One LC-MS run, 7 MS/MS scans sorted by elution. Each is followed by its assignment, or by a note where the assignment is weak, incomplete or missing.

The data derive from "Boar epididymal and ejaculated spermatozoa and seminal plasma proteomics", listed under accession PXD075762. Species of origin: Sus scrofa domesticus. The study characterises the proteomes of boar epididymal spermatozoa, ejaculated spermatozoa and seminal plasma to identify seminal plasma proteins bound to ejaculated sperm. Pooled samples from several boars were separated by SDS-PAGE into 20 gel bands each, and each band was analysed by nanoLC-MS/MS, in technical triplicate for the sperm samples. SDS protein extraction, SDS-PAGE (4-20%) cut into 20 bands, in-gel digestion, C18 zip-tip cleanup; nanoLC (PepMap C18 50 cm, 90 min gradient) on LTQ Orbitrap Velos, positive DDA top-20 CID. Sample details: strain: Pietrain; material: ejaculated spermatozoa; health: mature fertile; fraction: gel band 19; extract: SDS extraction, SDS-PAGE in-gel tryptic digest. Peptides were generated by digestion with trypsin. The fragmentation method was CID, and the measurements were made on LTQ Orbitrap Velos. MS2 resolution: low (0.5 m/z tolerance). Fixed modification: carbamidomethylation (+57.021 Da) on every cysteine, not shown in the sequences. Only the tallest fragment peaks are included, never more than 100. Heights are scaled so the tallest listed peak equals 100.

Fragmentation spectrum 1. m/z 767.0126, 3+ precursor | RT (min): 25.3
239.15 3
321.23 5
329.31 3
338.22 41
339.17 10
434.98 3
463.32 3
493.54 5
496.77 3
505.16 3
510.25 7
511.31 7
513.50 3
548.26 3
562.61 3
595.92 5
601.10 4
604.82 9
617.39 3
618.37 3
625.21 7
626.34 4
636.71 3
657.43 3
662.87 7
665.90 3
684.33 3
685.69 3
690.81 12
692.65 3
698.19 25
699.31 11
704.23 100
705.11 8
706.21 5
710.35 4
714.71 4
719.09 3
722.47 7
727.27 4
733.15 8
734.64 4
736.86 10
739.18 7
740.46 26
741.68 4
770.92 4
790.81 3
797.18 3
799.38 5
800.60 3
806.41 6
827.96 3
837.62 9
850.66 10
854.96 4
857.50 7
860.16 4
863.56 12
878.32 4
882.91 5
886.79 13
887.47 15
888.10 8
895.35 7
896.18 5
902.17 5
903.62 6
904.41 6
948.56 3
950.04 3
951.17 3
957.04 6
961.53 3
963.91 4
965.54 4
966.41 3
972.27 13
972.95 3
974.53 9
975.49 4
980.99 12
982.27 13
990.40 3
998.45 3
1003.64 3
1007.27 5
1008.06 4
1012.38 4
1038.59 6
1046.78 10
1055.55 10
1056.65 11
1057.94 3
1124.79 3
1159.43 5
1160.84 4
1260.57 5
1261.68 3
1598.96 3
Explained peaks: {"338.22": "y2 +YR", "510.25": "y4 +GD", "740.46": "y6 +DD", "974.53": "y8 +AY", "1159.43": "y10 +GQ", "1260.57": "y11 +T", "863.56": "y15++", "1007.27": "y18++ +TGE", "1055.55": "y19++ +P", "704.23": "y19+++", "1038.59": "b10", "837.62": "b16++", "980.99": "b19++ +DGD", "722.47": "y6-H2O", "1046.78": "y19-H2O++", "972.27": "b19-H2O++", "698.19": "b14++ or y19-H2O+++", "975.49": "y8 iso1", "1261.68": "y11 iso1"}
ID: TSPTGEKVTHTGQAYDDGDYR isolated at M+1
Match confidence: probable, 90%
Chemical formula: C96H144N28O38
Theoretical neutral mass: 2297.0196 Da
Matched intensity: 43%
From protein: NADH dehydrogenase [ubiquinone] iron-sulfur protein 6, mitochondrial (NDUFS6, A0A4X1THU2)
Taxon: Sus scrofa
Stretches of unproven order: T1-S2, T4-E6, K7-H10, G12-Q13, A14-Y15, G18-D19, Y20-R21

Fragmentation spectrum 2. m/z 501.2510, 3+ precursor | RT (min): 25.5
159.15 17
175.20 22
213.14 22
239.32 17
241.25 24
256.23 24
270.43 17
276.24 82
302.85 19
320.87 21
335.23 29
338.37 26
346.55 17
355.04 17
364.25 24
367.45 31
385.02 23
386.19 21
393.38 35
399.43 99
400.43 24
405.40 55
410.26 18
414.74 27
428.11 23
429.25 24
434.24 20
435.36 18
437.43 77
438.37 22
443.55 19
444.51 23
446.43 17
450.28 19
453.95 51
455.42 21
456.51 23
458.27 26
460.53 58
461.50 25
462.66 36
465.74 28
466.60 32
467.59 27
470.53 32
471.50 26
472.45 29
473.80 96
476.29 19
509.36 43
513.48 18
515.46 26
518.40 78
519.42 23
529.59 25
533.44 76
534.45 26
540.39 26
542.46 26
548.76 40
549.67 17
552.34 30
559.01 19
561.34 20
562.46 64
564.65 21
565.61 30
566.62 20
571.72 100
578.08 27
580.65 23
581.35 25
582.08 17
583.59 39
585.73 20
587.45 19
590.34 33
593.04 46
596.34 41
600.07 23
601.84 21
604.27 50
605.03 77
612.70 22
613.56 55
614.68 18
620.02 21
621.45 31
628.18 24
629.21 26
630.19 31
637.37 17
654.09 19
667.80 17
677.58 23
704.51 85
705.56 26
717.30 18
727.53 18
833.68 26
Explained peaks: {"175.20": "y1 +R", "276.24": "y2 +T", "405.40": "y3 +E", "518.40": "y4 +L", "704.51": "y5 +W", "256.23": "b2 +VR", "393.38": "b3 +H", "540.39": "b4 +M(+15.99)", "399.43": "b6++ +QE", "548.76": "b8++ +WL", "613.56": "b9++ +E", "159.15": "immonium W", "519.42": "y4 iso1", "705.56": "y5 iso1"}
ID: VRHM(+15.99)QEWLETR isolated at M+1
Match confidence: probable, 95%
Chemical formula: C64H101N21O19S
Theoretical neutral mass: 1499.7303 Da
Matched intensity: 21%
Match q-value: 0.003
From protein: Acylphosphatase-1 (ACYP1, P24540)
Taxon: Sus scrofa
Stretches of unproven order: V1-R2, Q5-E6

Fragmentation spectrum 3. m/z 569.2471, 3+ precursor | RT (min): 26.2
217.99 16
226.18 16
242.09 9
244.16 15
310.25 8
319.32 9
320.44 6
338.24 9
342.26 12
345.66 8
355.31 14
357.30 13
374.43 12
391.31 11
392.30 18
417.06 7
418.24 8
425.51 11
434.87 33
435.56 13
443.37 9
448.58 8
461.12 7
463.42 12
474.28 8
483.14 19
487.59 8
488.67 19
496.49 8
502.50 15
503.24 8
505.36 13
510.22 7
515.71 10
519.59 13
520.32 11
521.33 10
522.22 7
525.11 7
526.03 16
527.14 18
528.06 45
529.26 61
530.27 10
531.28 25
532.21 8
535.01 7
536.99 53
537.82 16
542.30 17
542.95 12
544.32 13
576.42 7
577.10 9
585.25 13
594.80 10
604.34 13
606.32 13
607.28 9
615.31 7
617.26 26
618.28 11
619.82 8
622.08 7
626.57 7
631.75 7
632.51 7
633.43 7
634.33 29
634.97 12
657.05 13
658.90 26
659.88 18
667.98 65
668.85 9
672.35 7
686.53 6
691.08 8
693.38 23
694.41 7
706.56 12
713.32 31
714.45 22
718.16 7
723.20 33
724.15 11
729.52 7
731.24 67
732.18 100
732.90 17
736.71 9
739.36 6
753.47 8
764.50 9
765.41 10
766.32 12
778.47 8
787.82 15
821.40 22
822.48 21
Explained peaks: {"529.26": "y4", "731.24": "y5 +W(+15.99)", "434.87": "y6++ +H", "463.42": "y7++ +G", "536.99": "y8++ +F", "667.98": "y10++ +FD", "732.18": "y11++ +K", "244.16": "b2 +NE", "634.33": "b5 +KFD", "391.31": "b6++ +F", "686.53": "b11++", "766.32": "b12++ +C", "713.32": "y5-H2O", "530.27": "y4 iso1"}
ID: NEKFDFGHW(+15.99)GHCR
Match confidence: likely, 70%

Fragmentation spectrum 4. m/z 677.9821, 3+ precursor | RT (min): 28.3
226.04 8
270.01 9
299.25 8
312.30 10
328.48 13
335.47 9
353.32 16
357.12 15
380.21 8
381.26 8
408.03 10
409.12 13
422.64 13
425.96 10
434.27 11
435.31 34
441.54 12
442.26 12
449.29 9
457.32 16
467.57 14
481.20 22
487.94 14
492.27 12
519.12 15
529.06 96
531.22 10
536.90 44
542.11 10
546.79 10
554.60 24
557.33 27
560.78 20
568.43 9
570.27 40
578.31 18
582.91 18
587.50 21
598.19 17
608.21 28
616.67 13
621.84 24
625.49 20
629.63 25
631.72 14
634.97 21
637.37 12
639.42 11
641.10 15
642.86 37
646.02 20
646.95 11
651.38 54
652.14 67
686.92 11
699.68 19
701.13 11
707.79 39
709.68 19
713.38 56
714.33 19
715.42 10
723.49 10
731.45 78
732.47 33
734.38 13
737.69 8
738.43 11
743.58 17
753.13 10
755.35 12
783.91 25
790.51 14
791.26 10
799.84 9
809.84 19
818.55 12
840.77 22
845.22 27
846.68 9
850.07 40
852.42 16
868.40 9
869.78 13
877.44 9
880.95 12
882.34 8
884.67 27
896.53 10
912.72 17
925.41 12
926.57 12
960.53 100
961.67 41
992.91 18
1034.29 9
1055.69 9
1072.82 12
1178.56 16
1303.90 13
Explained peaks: {"529.06": "y4", "731.45": "y5 +W(+15.99)", "868.40": "y6 +H", "925.41": "y7 +G", "536.90": "y8++ +F", "570.27": "b5", "554.60": "b9++", "582.91": "b10++ +G", "651.38": "b11++ +H", "713.38": "y5-H2O", "299.25": "a3", "714.33": "y5-H2O iso1", "732.47": "y5 iso1"}
ID: LGRNEKFDFGHW(+15.99)GHCR
Match confidence: likely, 65%
Not ruled out: LGRNEKFDFGHWGH(+15.99)CR (unlikely, 5%)
The doubt is over which residue is modified.

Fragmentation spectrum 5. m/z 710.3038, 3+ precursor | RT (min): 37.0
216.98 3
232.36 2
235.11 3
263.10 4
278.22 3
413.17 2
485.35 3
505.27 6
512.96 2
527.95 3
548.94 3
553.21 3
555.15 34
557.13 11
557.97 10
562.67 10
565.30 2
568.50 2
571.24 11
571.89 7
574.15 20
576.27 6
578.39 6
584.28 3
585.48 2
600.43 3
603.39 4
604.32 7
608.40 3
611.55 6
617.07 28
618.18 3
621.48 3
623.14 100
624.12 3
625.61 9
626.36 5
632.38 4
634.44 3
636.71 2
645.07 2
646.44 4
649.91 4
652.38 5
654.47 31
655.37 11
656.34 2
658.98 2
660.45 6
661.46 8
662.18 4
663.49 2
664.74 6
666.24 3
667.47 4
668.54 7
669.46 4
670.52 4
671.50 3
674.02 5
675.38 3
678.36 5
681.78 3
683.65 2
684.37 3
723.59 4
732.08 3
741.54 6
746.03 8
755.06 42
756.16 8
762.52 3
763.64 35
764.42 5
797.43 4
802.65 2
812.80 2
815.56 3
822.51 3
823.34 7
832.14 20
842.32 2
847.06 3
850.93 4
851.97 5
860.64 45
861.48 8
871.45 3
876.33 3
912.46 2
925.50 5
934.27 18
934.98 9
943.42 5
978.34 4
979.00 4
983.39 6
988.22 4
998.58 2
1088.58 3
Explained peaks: {"505.27": "y5", "797.43": "y7 +EY", "557.13": "y9++ +CR", "625.61": "y10++ +H", "654.47": "y11++ +G", "763.64": "y12++ +W(+31.99)", "832.14": "y13++ +H", "555.15": "y13+++", "860.64": "y14++ +G", "574.15": "y14+++", "934.27": "y15++ +F", "623.14": "y15+++", "661.46": "y16+++ +D", "263.10": "b2 +FD", "604.32": "b5 +FGH", "235.11": "a2", "617.07": "y10-H2O++ or y15-H2O+++"}
ID: FDFGHW(+31.99)GHCREYTSAAR
Match confidence: probable, 90%
Chemical formula: C93H125N29O28S
Theoretical neutral mass: 2127.8970 Da
Error: -3.5 ppm
Matched intensity: 50%
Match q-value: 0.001
Stretches of unproven order: C9-R10, E11-Y12, T13-R17

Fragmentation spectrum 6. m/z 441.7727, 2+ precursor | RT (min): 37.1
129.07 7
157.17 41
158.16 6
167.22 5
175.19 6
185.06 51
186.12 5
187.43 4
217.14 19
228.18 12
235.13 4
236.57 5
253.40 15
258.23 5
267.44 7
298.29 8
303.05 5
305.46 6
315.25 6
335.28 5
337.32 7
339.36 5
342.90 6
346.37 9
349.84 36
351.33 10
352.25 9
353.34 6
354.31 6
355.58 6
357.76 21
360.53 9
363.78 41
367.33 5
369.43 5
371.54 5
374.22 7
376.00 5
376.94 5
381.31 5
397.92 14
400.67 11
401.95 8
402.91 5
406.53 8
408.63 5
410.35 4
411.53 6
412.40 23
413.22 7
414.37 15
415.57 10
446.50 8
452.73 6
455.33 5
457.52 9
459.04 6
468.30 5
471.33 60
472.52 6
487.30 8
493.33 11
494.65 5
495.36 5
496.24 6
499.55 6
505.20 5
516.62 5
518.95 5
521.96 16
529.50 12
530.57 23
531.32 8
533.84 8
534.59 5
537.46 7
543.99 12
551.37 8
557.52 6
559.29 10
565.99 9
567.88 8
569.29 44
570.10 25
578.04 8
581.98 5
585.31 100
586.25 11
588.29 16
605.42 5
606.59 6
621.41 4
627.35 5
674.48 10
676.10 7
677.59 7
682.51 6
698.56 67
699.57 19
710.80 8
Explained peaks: {"374.22": "y3 +NLK", "471.33": "y4 +P", "585.31": "y5 +N", "698.56": "y6 +L", "349.84": "y6++", "185.06": "b2 +AL", "298.29": "b3 +L", "412.40": "b4 +N", "167.22": "b2-H2O", "605.42": "b6-H2O", "157.17": "a2", "413.22": "b4 iso1", "472.52": "y4 iso1", "586.25": "y5 iso1", "699.57": "y6 iso1"}
ID: ALLNPNLK
Match confidence: probable, 95%
Chemical formula: C40H71N11O11
Theoretical neutral mass: 881.5335 Da
Error: -2.9 ppm
Matched intensity: 37%
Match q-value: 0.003
From protein: Lysozyme like 4 (LYZL4, A0A8D1GZ77)
Taxon: Sus scrofa
Stretches of unproven order: A1-L2, N6-K8

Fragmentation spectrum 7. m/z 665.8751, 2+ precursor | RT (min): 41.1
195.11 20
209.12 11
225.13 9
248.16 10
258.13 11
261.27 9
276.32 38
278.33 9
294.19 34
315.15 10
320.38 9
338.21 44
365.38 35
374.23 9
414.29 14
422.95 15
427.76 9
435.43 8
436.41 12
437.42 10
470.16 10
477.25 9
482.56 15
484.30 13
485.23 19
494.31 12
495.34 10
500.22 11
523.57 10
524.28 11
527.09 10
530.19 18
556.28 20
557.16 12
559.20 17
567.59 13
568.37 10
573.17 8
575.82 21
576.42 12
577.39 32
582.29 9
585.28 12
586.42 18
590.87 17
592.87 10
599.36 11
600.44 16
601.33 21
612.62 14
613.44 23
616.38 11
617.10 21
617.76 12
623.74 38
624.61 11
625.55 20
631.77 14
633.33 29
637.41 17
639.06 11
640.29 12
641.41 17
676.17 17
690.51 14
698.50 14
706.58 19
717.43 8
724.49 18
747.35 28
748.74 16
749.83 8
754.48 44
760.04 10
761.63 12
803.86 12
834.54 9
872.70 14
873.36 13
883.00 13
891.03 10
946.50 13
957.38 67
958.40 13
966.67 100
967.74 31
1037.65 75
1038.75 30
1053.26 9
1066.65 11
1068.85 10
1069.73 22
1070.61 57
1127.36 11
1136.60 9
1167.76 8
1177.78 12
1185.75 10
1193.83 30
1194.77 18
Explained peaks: {"261.27": "y2 +NK", "374.23": "y3 +I", "641.41": "y6 +GPI", "754.48": "y7 +I", "435.43": "y8++ +D", "966.67": "y9 +P", "1037.65": "y10 +A", "1136.60": "y11 +V", "1193.83": "y12 +G", "195.11": "b2 +HG", "294.19": "b3 +V", "365.38": "b4 +A", "577.39": "b6 +PD", "690.51": "b7 +I", "747.35": "b8 +G", "957.38": "b10 +PI", "1070.61": "b11 +I", "276.32": "b3-H2O", "559.20": "b6-H2O", "958.40": "b10 iso1", "967.74": "y9 iso1", "1038.75": "y10 iso1", "1194.77": "y12 iso1"}
ID: HGVAPDIGPIINK
Match confidence: confident, 99%
Chemical formula: C60H99N17O17
Theoretical neutral mass: 1329.7405 Da
Error: -3.6 ppm
Matched intensity: 41%
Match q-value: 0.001
From protein: Sperm acrosome associated 4 (SPACA4, D5K890)
Taxon: Sus scrofa
Stretches of unproven order: P9-I10, N12-K13